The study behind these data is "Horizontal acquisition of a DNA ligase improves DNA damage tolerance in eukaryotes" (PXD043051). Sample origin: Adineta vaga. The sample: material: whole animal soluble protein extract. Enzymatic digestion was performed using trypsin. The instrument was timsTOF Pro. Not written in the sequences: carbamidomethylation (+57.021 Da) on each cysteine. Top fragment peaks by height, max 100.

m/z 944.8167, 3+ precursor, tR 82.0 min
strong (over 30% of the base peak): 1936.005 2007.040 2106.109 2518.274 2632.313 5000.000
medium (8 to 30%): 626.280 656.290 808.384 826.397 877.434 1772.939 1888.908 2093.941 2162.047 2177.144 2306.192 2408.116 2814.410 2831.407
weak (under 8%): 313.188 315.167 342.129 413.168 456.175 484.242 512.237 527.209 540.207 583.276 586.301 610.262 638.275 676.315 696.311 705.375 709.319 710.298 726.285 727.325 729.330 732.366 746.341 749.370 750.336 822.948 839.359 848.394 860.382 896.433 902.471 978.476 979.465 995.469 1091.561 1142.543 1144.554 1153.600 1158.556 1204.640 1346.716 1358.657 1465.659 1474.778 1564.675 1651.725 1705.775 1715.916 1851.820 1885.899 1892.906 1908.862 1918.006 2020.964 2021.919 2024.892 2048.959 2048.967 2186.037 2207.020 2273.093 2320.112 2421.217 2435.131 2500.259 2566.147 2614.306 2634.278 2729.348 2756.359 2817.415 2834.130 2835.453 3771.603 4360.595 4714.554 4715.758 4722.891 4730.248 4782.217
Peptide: SINPDEAVAYGAAVQAAILTGDKSEDVK 60% / SINPDEAVAYGAAVQAAILTGDKSDEVK 35%
More than one peptide fits the precursor and some of the fragments.
Measured neutral mass: 2831.428 Da
Assignments for the leading candidate:
- b3, 315.17
- int. PDE, 342.13
- int. PDEA, 413.17
- int. NPDE, 456.18
- int. PDEAV, 512.24
- int. PDEAVA, 583.28
- b6-H2O, 638.28
- b6, 656.29
- y6, 705.38
- b7-H2O, 709.32
- b7-NH3, 710.30
- b7, 727.33
- b8-H2O, 808.38
- y16++, 822.95
- b8, 826.40
- y8, 877.43
- y9, 978.48
- y10, 1091.56
- y23++, 1153.60
- y11, 1204.64
- y13, 1346.72
- b14, 1358.66
- y14, 1474.78
- y17, 1715.92
- y18, 1772.94
- y19-H2O, 1918.01
- y19, 1936.01
- y20, 2007.04
- y21, 2106.11
- y22, 2177.14
- y23, 2306.19
- y24, 2421.22
- y25-H2O, 2500.26
- y25, 2518.27
- y26-H2O, 2614.31
- y26, 2632.31